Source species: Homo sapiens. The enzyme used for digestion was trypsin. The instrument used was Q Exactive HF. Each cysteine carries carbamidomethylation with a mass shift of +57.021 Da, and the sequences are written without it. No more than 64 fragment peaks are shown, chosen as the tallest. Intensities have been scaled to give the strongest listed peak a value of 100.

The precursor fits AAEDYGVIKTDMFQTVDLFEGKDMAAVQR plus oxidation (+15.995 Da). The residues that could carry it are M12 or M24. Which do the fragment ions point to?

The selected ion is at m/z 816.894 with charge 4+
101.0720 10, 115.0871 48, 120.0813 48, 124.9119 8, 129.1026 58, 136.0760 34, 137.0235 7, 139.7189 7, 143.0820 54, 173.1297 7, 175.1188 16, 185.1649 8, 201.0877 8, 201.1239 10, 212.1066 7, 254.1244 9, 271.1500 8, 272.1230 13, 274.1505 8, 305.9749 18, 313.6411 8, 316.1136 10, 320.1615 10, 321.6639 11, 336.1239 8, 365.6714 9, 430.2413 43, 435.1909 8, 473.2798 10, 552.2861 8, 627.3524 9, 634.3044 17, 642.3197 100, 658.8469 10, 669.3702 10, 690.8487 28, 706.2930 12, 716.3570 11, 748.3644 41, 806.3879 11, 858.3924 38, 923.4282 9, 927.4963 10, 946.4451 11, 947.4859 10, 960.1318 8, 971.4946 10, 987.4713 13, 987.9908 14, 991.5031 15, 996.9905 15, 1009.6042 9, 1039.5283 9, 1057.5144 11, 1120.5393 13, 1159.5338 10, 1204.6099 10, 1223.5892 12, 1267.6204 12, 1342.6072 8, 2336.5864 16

The ions y_11++ at 634.3044, y_12++ at 690.8487 and y_13++ at 748.3644 fit M24 and not M12. Assigned site M24: AAEDYGVIKTDMFQTVDLFEGKDM[+15.9949]AAVQR.

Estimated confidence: almost certain, 99%
Fragment ions: 101.0720 -> imm. Q | 115.0871 -> a_2+ | 120.0813 -> imm. F | 136.0760 -> imm. Y | 143.0820 -> b_2+ | 173.1297 -> int. TV-CO | 175.1188 -> y_1+ | 201.0877 -> int. AE | 201.1239 -> int. TV | 272.1230 -> b_3+ | 316.1136 -> int. AED | 320.1615 -> int. YGV | 473.2798 -> y_4+ | 627.3524 -> y_6-CH4SO+ | 634.3044 -> y_11++ | 658.8469 -> y_12-CH4SO++ | 690.8487 -> y_12++ | 706.2930 -> b_7+ | 748.3644 -> y_13++ | 806.3879 -> y_7+ | 927.4963 -> y_9-CH4SO+ | 947.4859 -> b_9+ | 960.1318 -> y_25+++ | 991.5031 -> y_9+ | 1120.5393 -> y_10+ | 1159.5338 -> y_20++ | 1223.5892 -> y_21++ | 1267.6204 -> y_11+